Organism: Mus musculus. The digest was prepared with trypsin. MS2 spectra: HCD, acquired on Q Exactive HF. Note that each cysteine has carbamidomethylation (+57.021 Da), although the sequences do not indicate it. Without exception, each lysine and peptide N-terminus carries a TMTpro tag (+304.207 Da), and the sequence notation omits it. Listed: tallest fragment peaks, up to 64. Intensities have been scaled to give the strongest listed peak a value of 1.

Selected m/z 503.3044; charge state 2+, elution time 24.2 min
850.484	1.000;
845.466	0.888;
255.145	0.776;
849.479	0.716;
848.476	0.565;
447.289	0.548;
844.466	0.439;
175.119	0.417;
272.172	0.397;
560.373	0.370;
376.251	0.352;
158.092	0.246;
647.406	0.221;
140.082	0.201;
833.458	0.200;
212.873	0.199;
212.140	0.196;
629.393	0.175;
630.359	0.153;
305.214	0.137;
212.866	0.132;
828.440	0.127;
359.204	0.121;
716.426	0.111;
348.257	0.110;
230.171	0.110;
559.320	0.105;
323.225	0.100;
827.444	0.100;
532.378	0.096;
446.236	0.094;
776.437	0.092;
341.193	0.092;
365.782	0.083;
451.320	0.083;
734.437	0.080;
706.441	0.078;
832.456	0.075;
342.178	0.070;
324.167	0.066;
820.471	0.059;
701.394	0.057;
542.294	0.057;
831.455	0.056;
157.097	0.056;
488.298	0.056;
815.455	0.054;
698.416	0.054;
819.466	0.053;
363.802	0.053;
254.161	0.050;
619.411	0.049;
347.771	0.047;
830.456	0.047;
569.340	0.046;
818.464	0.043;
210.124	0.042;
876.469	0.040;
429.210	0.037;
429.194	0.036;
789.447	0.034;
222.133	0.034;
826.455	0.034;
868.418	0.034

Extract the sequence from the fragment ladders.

The neutral mass is 1004.594 Da for the 2+ precursor at m/z 503.3044.

y series from the C-terminal end, starting value H2O + H+ (19.018):
y1 175.119: +156.101 = R
y2 272.172: +97.053 = P
y3 359.204: +87.032 = S
y4 446.236: +87.032 = S
y5 559.320: +113.084 = L/I
y6 630.359: +71.039 = A
Between the last y ion and the whole peptide (MH+): 375.24 = A with the terminal +304.21

Stepping through the b ions from the N-terminus, beginning from a proton (1.007):
b1 376.251: +375.244 = A with the terminal +304.21
b2 447.289: +71.038 = A
b3 560.373: +113.084 = L/I
b4 647.406: +87.033 = S
b5 734.437: +87.031 = S
Remainder from the last b ion to MH+ minus water: 253.15 = a gap, perhaps P + R

It matches AALSSPR, which is 1004.594 Da by calculation. Note that the steps do not separate L from I.

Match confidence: secure
Peak identities: 175.119 = y1; 272.172 = y2; 359.204 = y3; 446.236 = y4; 559.320 = y5; 630.359 = y6; 376.251 = b1; 447.289 = b2; 560.373 = b3; 647.406 = b4; 734.437 = b5; 158.092 = y1-NH3; 254.161 = y2-H2O; 255.145 = y2-NH3; 341.193 = y3-H2O; 342.178 = y3-NH3; 429.210 = y4-NH3; 542.294 = y5-NH3; 629.393 = b4-H2O; 716.426 = b5-H2O; 348.257 = a1; 532.378 = a3; 619.411 = a4; 706.441 = a5; 305.214 = tag ion